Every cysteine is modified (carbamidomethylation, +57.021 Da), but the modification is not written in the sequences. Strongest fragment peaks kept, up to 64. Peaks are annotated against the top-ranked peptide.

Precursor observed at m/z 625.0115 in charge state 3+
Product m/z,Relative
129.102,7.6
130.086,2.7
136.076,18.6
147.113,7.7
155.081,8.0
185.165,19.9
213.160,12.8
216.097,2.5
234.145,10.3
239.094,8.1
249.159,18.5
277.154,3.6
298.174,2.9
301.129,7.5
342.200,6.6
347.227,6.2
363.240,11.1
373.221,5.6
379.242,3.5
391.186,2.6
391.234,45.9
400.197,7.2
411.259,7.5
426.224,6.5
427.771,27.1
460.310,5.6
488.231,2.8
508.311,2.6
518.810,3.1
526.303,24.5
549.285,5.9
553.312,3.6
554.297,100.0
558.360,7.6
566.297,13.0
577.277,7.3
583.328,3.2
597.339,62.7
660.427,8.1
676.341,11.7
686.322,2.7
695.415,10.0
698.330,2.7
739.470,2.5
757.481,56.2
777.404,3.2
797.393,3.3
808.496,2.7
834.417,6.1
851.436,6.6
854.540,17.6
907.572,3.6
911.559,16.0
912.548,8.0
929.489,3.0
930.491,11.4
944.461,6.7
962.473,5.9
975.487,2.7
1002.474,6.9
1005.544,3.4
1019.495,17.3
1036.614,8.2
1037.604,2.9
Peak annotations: 147.113 = y1 +K, 234.145 = y2 +S, 347.227 = y3 +L, 460.310 = y4 +L, 660.427 = y6 +SL, 757.481 = y7 +P, 379.242 = y7++, 854.540 = y8 +P, 427.771 = y8++, 911.559 = y9 +G, 277.154 = b2 +YI, 577.277 = b4 +YH, 676.341 = b5 +V, 777.404 = b6 +T, 834.417 = b7 +G, 962.473 = b8 +Q, 1019.495 = b9 +G, 129.102 = y1-H2O, 130.086 = y1-NH3, 739.470 = y7-H2O, 944.461 = b8-H2O, 1002.474 = b9-NH3, 249.159 = a2, 549.285 = a4, 298.174 = internal-PSL, 400.197 = internal-YHV, 411.259 = internal-PSLL, 508.311 = internal-PPSLL, 136.076 = immonium Y
Best hit: YIYHVTGQGPPSLLLSK
ID confidence: almost certain
Modified residues: none | Elemental formula: C88H137N21O24 | Precursor mass error: -1.0 ppm | Explained intensity: 41% | Bonds covered: 13 of 16 | Neutral mass: 1872.013 Da | Stretches of unproven order: Y1-I2, Y3-H4, S12-L13

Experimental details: The analysed material came from Homo sapiens. The sample: run type: fraction series; strain: Hep3B; material: cells; health: hepatocellular carcinoma; method: Q Exactive, data-dependent LC-MS/MS; fraction: fraction 17. MS2 fragmentation method: HCD.